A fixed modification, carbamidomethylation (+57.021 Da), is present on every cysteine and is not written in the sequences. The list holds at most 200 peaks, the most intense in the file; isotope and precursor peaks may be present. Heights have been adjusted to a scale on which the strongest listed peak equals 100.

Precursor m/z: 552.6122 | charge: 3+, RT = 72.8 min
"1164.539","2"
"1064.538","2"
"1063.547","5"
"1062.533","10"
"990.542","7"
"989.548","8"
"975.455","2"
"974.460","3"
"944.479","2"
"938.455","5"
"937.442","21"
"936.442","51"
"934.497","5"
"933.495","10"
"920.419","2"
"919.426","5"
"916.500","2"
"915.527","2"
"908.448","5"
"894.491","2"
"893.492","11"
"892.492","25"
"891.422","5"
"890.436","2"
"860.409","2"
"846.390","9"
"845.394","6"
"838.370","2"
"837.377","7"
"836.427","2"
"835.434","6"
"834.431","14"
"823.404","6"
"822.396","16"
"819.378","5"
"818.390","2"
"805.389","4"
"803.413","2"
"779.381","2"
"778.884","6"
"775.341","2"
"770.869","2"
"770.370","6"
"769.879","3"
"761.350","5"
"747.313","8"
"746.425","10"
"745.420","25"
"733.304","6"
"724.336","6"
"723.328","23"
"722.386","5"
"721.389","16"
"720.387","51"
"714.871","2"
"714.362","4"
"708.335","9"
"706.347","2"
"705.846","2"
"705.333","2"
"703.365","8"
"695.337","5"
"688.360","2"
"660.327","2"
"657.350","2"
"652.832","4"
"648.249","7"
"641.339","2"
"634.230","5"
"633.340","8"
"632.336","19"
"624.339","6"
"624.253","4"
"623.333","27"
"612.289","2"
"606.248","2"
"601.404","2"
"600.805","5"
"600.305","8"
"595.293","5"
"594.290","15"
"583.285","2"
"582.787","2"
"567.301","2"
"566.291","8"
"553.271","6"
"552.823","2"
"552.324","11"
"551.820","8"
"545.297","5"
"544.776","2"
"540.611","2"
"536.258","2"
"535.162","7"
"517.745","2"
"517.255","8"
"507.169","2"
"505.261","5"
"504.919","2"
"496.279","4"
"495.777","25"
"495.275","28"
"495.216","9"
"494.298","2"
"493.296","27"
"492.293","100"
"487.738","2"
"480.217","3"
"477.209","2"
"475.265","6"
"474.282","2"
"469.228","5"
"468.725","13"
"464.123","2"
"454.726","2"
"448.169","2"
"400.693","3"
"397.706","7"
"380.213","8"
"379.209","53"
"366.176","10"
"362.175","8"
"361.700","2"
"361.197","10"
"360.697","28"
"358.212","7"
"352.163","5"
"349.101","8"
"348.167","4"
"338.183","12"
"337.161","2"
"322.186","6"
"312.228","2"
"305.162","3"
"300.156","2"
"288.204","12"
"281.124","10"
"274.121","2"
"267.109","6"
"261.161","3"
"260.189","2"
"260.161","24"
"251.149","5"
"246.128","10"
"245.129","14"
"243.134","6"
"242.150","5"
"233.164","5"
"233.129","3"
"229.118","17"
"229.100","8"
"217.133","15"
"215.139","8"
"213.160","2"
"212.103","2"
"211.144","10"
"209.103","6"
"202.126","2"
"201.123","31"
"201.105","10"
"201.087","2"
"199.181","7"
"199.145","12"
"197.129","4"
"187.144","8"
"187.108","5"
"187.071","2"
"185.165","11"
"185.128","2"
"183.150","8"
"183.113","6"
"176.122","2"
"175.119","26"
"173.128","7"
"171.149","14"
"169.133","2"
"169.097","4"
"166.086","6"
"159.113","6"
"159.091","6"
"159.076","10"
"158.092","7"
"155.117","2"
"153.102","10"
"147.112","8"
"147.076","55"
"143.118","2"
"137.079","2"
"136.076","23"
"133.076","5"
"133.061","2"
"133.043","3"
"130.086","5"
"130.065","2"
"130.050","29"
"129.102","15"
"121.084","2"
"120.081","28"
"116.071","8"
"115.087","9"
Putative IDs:
  VEDLHEVNPMLGFR	secure, 99%
Mods: none
Formula: C73H114N20O22S
Calculated mass: 1654.8137 Da
Share of listed intensity explained: 48%
Backbone bonds with an ion: 12 of 13
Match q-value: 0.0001
Residues the ladder does not order: D3-L4
Ion assignments: 175.119 (y1); 322.186 (y2); 379.209 (y3); 492.293 (y4); 623.333 (y5); 720.387 (y6); 360.697 (y6^2); 834.431 (y7); 933.495 (y8); 1062.533 (y9); 600.305 (y10^2); 714.362 (y12^2); 778.884 (y13^2); 229.118 (b2); 594.290 (b5); 723.328 (b6); 362.175 (b6^2); 822.396 (b7); 936.442 (b8); 468.725 (b8^2); 517.255 (b9^2); 1164.539 (b10); 158.092 (y1-NH3); 305.162 (y2-NH3); 361.197 (y3-H2O); 474.282 (y4-H2O); 475.265 (y4-NH3); 703.365 (y6-NH3); 705.846 (y12-NH3^2); 769.879 (y13-H2O^2); 770.370 (y13-NH3^2); 919.426 (b8-NH3); 201.123 (a2); 566.291 (a5); 695.337 (a6); 908.448 (a8); 201.105 (internal PM-CO); 212.103 (internal NP); 229.100 (internal PM); 251.149 (internal LH); 267.109 (internal HE); 366.176 (internal DLH); 480.217 (internal HEVN); 120.081 (F immonium); 121.084 (F immonium+i); 176.122 (y1+i); 202.126 (a2+i); 380.213 (y3+i); 469.228 (b8^2+i); 493.296 (y4+i); 494.298 (y4+2i); 595.293 (b5+i); 600.805 (y10^2+i); 624.339 (y5+i); 706.347 (y12-NH3^2+i); 721.389 (y6+i); 722.386 (y6+2i); 724.336 (b6+i); 770.869 (y13-NH3^2+i); 779.381 (y13^2+i); 823.404 (b7+i); 835.434 (y7+i); 934.497 (y8+i); 937.442 (b8+i)

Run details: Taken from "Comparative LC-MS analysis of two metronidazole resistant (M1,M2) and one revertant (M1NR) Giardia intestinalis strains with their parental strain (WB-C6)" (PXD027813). The biological source of the sample is Giardia lamblia ATCC 50803. Sample conditions: material: trophozoite cells; medium: TYI-S-33; strain: WB-C6; genotype: parental, metronidazole sensitive. The protease here was trypsin. Instrument = Q Exactive Plus; fragmentation = HCD.